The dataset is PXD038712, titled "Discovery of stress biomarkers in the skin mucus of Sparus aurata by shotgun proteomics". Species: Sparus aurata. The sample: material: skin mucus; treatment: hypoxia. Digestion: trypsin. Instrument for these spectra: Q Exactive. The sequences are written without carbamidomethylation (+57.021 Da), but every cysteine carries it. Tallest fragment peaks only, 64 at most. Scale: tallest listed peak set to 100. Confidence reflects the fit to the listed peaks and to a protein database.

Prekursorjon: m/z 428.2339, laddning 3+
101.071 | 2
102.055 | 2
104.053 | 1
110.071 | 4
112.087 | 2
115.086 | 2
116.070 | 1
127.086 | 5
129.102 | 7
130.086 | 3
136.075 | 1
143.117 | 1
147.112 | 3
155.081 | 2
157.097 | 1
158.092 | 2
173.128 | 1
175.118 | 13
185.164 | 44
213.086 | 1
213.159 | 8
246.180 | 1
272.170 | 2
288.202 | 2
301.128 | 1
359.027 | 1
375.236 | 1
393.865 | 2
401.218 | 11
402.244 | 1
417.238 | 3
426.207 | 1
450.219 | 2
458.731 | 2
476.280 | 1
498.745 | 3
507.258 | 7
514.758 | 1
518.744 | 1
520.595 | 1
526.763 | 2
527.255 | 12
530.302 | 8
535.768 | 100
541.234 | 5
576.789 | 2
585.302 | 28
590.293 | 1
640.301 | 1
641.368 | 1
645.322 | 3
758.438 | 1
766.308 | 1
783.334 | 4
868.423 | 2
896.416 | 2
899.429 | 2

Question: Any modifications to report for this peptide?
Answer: No modifications to list.

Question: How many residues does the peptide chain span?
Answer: Number of residues: 11.

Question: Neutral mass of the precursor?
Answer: Computed: 1281.680 Da. Method: (m/z − 1.00728) × 3.

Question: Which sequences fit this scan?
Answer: LVGPDRDQNIR (confidence 99%)

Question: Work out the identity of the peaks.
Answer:
101.071	imm(Q)
112.087	imm(R-NH3)
127.086	internal-GP-CO
129.102	internal-VG-CO
155.081	internal-GP
157.097	internal-VG
158.092	y1-NH3
175.118	y1
185.164	a2
213.086	internal-PD
213.159	b2
288.202	y2
401.218	y6^2
402.244	y3
426.207	internal-GPDR
450.219	y7-NH3^2
458.731	y7^2
498.745	y8-NH3^2
507.258	y8^2
526.763	y9-H2O^2
527.255	y9-NH3^2
530.302	y4
535.768	y9^2
576.789	y10-NH3^2
585.302	y10^2
645.322	y5
899.429	y7-NH3